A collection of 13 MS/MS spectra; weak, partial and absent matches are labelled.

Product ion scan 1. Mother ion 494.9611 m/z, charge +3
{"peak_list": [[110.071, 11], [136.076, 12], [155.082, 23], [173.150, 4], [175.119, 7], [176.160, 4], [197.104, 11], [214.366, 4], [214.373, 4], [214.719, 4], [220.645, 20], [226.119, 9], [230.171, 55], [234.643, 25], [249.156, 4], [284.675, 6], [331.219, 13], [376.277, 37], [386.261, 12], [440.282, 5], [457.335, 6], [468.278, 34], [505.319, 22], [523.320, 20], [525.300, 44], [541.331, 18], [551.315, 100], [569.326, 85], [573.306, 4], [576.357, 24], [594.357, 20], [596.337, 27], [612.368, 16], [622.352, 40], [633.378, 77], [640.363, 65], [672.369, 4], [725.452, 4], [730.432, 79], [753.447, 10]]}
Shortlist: {"(+229.16)-THTALPGAEK(+229.16)": "99%"}
Modified residues: a TMT 6/10/11-plex tag on the N-terminus and a TMT 6/10/11-plex tag on K10
Formula: C60[13C]8H113N15[15N]2O19
Bonds covered: 9 of 9
Ions assigned: 110.071 (H immonium); 155.082 (int(PG)); 226.119 (int(PGA)); 230.171 (tag ion); 234.643 (b2^2+); 331.219 (b1); 376.277 (y1); 440.282 (a2); 468.278 (b2); 505.319 (y2); 541.331 (a3); 551.315 (b3-H2O); 569.326 (b3); 576.357 (y3); 612.368 (a4); 622.352 (b4-H2O); 633.378 (y4); 640.363 (b4); 725.452 (a5); 730.432 (y5); 753.447 (b5)

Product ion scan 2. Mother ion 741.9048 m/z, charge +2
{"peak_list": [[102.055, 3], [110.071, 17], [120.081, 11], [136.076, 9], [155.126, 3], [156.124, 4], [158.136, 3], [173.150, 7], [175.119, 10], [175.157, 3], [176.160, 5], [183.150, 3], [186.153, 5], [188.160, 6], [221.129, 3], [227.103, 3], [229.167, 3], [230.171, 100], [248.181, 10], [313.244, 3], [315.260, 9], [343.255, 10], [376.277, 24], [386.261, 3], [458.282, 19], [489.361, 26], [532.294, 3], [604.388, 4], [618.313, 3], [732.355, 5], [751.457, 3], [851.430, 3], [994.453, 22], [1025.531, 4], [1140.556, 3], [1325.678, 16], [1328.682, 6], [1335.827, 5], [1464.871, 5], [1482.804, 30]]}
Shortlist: {"(+229.16)-LDC(+57.02)NFDIK(+229.16)": "99%"}
Modified residues: a TMT 6/10/11-plex tag on the N-terminus, carbamidomethylation on C3 and a TMT 6/10/11-plex tag on K8
Formula: C60[13C]8H109N13[15N]2O19S
Bonds covered: 7 of 7
Ions assigned: 120.081 (F immonium); 230.171 (tag ion); 315.260 (a1); 343.255 (b1); 376.277 (y1); 458.282 (b2); 489.361 (y2); 604.388 (y3); 618.313 (b3); 732.355 (b4); 751.457 (y4); 994.453 (b6); 1025.531 (y6); 1140.556 (y7); 1482.804 (precursor)

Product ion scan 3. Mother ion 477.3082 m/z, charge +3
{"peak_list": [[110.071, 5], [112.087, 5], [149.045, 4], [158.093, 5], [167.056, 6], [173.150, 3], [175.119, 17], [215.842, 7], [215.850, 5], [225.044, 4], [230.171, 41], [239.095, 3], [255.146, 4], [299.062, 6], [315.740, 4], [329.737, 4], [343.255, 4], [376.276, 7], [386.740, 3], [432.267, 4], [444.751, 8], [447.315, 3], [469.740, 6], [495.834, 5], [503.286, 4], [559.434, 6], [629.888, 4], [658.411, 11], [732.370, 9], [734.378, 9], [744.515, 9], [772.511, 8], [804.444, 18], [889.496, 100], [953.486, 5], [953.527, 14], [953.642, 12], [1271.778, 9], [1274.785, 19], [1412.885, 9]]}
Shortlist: {"(+229.16)-K(+229.16)ANPNAK(+229.16)": "90%"}
Modified residues: a TMT 6/10/11-plex tag on the N-terminus, a TMT 6/10/11-plex tag on K1 and a TMT 6/10/11-plex tag on K7
Formula: C55[13C]12H115N14[15N]3O16
Bonds covered: 4 of 6
Ions assigned: 230.171 (tag ion); 329.737 (b2^2+); 376.276 (y1); 447.315 (y2); 559.434 (a1); 658.411 (y4); 744.515 (a3); 772.511 (b3)

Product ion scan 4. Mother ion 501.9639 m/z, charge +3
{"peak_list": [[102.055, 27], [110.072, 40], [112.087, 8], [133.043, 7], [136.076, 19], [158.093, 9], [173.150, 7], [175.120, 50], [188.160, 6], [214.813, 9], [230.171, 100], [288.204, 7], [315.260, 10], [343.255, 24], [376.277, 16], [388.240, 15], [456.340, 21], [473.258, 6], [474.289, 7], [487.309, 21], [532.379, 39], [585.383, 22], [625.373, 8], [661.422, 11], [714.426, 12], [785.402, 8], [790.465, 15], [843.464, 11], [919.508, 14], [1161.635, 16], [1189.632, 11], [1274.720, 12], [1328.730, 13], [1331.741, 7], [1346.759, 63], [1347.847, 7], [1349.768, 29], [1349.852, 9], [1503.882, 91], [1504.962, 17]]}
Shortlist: {"(+229.16)-LLEEEEK(+229.16)R": "99%"}
Modified residues: a TMT 6/10/11-plex tag on the N-terminus and a TMT 6/10/11-plex tag on K7
Formula: C60[13C]8H116N14[15N]2O21
Bonds covered: 7 of 7
Ions assigned: 102.055 (E immonium); 112.087 (R-NH3 immonium); 158.093 (y1-NH3); 175.120 (y1); 230.171 (tag ion); 315.260 (a1); 343.255 (b1); 456.340 (b2); 532.379 (y2); 585.383 (b3); 661.422 (y3); 714.426 (b4); 790.465 (y4); 843.464 (b5); 919.508 (y5); 1161.635 (y7); 1503.882 (precursor)

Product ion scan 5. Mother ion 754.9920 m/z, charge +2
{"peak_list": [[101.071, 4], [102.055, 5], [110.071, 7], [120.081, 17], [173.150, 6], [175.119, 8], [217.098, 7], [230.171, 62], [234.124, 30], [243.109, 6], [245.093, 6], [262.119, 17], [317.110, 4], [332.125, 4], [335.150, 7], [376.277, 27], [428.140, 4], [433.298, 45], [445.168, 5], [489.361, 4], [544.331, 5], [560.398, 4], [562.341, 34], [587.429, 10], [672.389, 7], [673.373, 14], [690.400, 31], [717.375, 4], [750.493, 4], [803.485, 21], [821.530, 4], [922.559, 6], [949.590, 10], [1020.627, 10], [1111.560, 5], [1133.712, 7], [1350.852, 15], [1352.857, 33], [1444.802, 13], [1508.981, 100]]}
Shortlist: {"(+229.16)-K(+229.16)YAQAIK(+229.16)": "85%", "(+229.16)-K(+229.16)AYQALK(+229.16)": "5%"}
Different peptides fit this precursor.
Modified residues: a TMT 6/10/11-plex tag on the N-terminus, a TMT 6/10/11-plex tag on K1 and a TMT 6/10/11-plex tag on K7
Formula: C62[13C]12H124N13[15N]3O16
Bonds covered: 6 of 6
Ions assigned for the leading candidate: 101.071 (Q immonium); 230.171 (tag ion); 376.277 (y1); 489.361 (y2); 560.398 (y3); 587.429 (b1); 750.493 (b2); 821.530 (b3); 922.559 (y6); 949.590 (b4); 1020.627 (b5); 1133.712 (b6); 1508.981 (precursor)

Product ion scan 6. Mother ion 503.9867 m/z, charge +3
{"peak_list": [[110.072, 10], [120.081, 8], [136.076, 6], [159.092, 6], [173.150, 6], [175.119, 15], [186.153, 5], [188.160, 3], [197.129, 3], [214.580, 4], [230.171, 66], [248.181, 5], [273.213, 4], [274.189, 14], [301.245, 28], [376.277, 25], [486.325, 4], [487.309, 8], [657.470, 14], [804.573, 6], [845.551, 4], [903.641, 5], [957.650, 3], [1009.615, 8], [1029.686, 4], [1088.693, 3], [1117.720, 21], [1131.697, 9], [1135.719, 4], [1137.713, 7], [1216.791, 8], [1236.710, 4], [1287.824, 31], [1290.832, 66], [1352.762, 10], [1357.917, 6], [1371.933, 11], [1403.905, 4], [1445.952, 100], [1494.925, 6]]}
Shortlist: {"(+229.16)-VM(+15.99)MVAK(+229.16)K(+229.16)": "55%", "(+229.16)-VMM(+15.99)VAK(+229.16)K(+229.16)": "35%"}
Same sequence; the site is what is uncertain.
Ions assigned for the leading candidate: 230.171 (tag ion); 301.245 (a1); 376.277 (y1); 804.573 (y3); 903.641 (y4); 1117.720 (y6-CH4SO)

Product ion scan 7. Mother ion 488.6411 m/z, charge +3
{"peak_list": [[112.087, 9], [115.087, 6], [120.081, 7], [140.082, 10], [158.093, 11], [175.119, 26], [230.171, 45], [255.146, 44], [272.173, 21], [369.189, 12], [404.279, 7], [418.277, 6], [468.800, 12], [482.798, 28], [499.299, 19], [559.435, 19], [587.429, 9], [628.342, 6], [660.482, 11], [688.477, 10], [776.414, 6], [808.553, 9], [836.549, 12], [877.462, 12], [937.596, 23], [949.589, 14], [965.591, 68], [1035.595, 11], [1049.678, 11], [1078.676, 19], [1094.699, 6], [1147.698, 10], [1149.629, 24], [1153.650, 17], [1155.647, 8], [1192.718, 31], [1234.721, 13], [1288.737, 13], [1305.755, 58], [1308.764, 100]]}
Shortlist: {"(+229.16)-SFQK(+229.16)IQVR": "90%"}
Modified residues: a TMT 6/10/11-plex tag on the N-terminus and a TMT 6/10/11-plex tag on K4
Formula: C61[13C]8H116N16[15N]2O16
Bonds covered: 3 of 7
Ions assigned: 112.087 (R-NH3 immonium); 120.081 (F immonium); 158.093 (y1-NH3); 175.119 (y1); 230.171 (tag ion); 949.589 (b4); 1147.698 (y7)

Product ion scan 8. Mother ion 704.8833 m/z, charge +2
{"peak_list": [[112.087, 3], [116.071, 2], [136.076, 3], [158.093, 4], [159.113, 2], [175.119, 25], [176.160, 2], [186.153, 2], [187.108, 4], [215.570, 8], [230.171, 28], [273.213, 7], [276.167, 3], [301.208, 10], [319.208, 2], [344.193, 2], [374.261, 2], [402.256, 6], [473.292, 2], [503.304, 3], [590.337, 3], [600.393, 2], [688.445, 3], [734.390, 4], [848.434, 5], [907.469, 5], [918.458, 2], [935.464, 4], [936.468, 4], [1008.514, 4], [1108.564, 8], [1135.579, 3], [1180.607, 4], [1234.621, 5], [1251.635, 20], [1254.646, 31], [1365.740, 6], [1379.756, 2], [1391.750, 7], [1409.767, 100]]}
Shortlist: {"(+229.16)-ATTSGSNSISVR": "99%"}
Modified residues: a TMT 6/10/11-plex tag on the N-terminus
Formula: C54[13C]4H102N17[15N]O22
Bonds covered: 9 of 11
Ions assigned: 112.087 (R-NH3 immonium); 158.093 (y1-NH3); 175.119 (y1); 230.171 (tag ion); 273.213 (a1); 301.208 (b1); 344.193 (y3-NH3); 374.261 (a2); 402.256 (b2); 503.304 (b3); 590.337 (b4); 734.390 (b6); 848.434 (b7); 907.469 (a8); 935.464 (b8); 936.468 (b8 isotope); 1108.564 (y11); 1135.579 (b10)

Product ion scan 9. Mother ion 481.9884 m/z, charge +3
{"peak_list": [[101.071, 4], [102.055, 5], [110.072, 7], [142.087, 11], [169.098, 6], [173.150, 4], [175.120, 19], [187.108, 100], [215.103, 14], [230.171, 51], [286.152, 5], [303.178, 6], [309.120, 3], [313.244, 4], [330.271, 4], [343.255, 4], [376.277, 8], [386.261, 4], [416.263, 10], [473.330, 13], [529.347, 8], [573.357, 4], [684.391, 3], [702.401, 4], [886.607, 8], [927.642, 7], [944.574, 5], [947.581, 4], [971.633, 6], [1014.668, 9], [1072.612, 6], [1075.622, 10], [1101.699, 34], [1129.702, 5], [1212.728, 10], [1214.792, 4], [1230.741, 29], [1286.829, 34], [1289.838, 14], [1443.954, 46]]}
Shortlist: {"(+229.16)-LSSPK(+229.16)PK(+229.16)": "98%"}
Modified residues: a TMT 6/10/11-plex tag on the N-terminus, a TMT 6/10/11-plex tag on K5 and a TMT 6/10/11-plex tag on K7
Formula: C58[13C]12H121N12[15N]3O16
Bonds covered: 5 of 6
Ions assigned: 230.171 (tag ion); 343.255 (b1); 376.277 (y1); 473.330 (y2); 927.642 (y4); 971.633 (b5); 1014.668 (y5); 1101.699 (y6); 1443.954 (precursor)

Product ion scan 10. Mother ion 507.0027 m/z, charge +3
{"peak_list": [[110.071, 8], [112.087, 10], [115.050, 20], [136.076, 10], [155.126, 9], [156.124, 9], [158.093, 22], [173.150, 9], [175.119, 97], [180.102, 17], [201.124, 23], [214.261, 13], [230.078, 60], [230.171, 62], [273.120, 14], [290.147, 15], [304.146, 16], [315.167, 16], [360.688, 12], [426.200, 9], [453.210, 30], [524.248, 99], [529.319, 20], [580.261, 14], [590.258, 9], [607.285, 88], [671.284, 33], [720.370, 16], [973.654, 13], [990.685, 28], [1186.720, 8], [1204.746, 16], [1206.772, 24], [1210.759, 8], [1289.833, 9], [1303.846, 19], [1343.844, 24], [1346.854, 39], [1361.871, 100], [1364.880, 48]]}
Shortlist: {"(+229.16)-ALDK(+229.16)TK(+229.16)R": "80%"}
Ions assigned: 112.087 (R-NH3 immonium); 158.093 (y1-NH3); 175.119 (y1); 230.171 (tag ion); 529.319 (b3); 973.654 (y4-NH3); 990.685 (y4)

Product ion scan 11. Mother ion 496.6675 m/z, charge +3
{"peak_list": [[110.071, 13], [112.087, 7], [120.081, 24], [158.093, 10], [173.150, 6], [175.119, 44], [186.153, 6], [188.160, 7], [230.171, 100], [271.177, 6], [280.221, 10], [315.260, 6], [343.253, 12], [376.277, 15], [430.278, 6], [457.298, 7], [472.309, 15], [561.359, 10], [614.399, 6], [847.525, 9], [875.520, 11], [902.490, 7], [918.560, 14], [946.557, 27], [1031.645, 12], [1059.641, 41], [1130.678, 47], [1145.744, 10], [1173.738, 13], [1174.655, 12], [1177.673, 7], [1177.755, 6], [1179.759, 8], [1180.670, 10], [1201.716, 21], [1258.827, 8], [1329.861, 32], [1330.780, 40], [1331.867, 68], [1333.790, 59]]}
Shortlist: {"(+229.16)-LNLK(+229.16)GQK(+229.16)": "90%"}
Modified residues: a TMT 6/10/11-plex tag on the N-terminus, a TMT 6/10/11-plex tag on K4 and a TMT 6/10/11-plex tag on K7
Formula: C59[13C]12H125N14[15N]3O16
Bonds covered: 4 of 6
Ions assigned: 230.171 (tag ion); 315.260 (a1); 343.253 (b1); 376.277 (y1); 457.298 (b2); 561.359 (y3); 1145.744 (y6)

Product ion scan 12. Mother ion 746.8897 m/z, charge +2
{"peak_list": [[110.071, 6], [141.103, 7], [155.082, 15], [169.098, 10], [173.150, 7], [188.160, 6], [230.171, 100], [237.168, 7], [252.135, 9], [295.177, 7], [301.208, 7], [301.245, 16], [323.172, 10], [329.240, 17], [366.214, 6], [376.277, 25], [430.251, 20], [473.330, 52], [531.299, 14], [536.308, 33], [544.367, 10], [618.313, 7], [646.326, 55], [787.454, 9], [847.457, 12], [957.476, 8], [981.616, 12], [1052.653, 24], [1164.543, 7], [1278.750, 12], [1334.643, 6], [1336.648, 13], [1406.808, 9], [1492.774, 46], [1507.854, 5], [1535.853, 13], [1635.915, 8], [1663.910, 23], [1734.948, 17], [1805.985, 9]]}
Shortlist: {"(+229.16)-VSDDVPDC(+57.02)K(+229.16)": "99%"}
Modified residues: a TMT 6/10/11-plex tag on the N-terminus, carbamidomethylation on C8 and a TMT 6/10/11-plex tag on K9
Formula: C57[13C]8H107N13[15N]2O22S
Bonds covered: 5 of 8
Ions assigned: 230.171 (tag ion); 301.245 (a1); 329.240 (b1); 376.277 (y1); 531.299 (b3); 536.308 (y2); 646.326 (b4); 847.457 (y5); 957.476 (b7); 1164.543 (y8); 1492.774 (precursor)

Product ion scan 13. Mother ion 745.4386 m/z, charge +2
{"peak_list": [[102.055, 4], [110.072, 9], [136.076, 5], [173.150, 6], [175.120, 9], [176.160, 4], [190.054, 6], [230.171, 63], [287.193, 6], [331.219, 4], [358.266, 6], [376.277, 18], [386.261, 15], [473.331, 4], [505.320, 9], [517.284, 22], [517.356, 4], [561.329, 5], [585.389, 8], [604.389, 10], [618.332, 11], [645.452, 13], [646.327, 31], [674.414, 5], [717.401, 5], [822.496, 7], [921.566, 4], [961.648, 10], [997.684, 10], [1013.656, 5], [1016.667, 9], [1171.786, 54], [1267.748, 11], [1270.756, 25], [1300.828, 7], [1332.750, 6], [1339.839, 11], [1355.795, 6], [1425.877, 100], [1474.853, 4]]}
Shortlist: {"(+42.01)-M(+15.99)EPLK(+229.16)VEK(+229.16)": "99%"}
Modified residues: acetylation on the N-terminus, oxidation on M1, a TMT 6/10/11-plex tag on K5 and a TMT 6/10/11-plex tag on K8
Formula: C61[13C]8H118N12[15N]2O19S
Bonds covered: 6 of 7
Ions assigned: 102.055 (E immonium); 190.054 (b1); 230.171 (tag ion); 358.266 (y1-H2O); 376.277 (y1); 505.320 (y2); 604.389 (y3); 822.496 (b5-CH4SO); 921.566 (b6-CH4SO); 961.648 (y4); 1171.786 (y6); 1300.828 (y7)

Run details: Sample source (organism): Homo sapiens. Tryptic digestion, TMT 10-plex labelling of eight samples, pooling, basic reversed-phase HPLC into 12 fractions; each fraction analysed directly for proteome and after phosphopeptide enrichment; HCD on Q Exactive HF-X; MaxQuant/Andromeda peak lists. Peptides were generated by digestion with trypsin. The instrument used was Q Exactive HF-X. Fragment peaks have been charge-reduced to 1+ wherever their charge could be determined.